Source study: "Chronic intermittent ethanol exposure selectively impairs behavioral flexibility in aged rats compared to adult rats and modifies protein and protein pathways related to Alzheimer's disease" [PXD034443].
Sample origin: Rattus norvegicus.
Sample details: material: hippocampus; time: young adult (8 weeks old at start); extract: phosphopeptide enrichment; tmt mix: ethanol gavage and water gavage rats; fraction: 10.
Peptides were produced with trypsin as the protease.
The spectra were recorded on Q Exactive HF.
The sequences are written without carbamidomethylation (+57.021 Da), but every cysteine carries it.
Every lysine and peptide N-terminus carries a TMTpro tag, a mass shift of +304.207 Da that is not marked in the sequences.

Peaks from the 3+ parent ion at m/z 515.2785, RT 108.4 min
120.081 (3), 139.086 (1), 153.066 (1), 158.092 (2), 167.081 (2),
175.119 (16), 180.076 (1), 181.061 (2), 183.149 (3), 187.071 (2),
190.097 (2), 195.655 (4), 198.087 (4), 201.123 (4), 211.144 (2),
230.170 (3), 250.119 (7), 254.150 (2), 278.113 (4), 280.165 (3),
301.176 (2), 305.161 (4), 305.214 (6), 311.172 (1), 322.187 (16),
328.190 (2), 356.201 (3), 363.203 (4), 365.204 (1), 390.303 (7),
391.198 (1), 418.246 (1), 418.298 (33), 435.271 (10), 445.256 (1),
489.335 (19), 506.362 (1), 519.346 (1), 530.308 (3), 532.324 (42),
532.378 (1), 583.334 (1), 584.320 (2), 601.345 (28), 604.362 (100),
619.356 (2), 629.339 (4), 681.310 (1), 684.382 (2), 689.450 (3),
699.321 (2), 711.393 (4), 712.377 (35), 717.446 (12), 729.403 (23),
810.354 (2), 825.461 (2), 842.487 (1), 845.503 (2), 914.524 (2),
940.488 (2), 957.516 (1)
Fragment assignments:
604.36 b3
532.32 y4
418.30 b1
601.35 y5-H3PO4
729.40 y6-H3PO4
489.34 b2
322.19 y2
175.12 y1
717.45 b4
435.27 y3
390.30 a1
305.21 whole tag
305.16 y2-NH3
120.08 F immonium
183.15 PL-CO internal
689.45 a4
187.07 AD internal
914.52 b6-H3PO4
845.50 b5
158.09 y1-NH3
810.35 y6-NH3
699.32 y5
211.14 PL internal
301.18 y5-H3PO4^2
957.52 y8-H3PO4
842.49 y7-H3PO4
418.25 y3-NH3
365.20 y6-H3PO4^2
681.31 y5-H2O
Top candidate: IADLQS(+79.97)PLFR, 99%
PTMs: phosphorylation on S6
Molecular formula: C61[13C]7H112N15[15N]2O21P
Monoisotopic mass: 1542.8132 Da
Explained intensity: 76%
Bonds covered: 9 of 9
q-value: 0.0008
Species: Rattus norvegicus
Measured neutral mass: 1542.814 Da